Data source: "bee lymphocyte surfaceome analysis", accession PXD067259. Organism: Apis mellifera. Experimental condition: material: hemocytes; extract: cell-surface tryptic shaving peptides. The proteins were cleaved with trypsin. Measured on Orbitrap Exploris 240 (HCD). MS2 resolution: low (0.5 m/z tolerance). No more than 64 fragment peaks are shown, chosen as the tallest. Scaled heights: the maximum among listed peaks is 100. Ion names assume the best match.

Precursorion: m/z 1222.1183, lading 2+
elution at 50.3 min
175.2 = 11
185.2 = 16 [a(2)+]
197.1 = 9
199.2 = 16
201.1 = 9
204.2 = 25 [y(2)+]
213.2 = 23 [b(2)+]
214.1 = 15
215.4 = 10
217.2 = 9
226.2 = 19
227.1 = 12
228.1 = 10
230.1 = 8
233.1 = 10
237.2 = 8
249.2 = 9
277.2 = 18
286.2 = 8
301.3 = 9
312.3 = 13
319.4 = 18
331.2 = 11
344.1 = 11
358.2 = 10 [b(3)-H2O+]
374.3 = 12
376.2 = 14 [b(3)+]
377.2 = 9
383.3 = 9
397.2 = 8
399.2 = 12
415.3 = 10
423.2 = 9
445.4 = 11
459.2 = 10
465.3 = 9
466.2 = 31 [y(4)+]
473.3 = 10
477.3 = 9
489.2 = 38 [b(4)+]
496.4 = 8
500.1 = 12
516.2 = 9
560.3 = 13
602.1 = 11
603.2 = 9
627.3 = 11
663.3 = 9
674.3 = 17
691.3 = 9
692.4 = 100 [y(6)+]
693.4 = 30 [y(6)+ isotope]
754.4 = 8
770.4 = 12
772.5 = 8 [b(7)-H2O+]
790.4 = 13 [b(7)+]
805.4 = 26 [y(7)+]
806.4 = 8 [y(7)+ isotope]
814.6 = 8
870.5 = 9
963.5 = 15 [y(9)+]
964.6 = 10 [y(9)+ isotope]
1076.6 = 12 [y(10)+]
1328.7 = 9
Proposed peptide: VLYLTEAVDEYAISALPEFDGK (secure)
Formula: C113H171N23O37
Calculated mass: 2442.2206 Da
Precursor mass error: +0.6 ppm
Bond coverage: 10 of 21
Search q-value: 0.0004
Measured neutral mass: 2442.222 Da
Peptide ends: one end was not made by the enzyme
Stretches of unproven order: V1-L2, T5-A7, V8-A12, S14-A15, P17-E18, F19-D20, G21-K22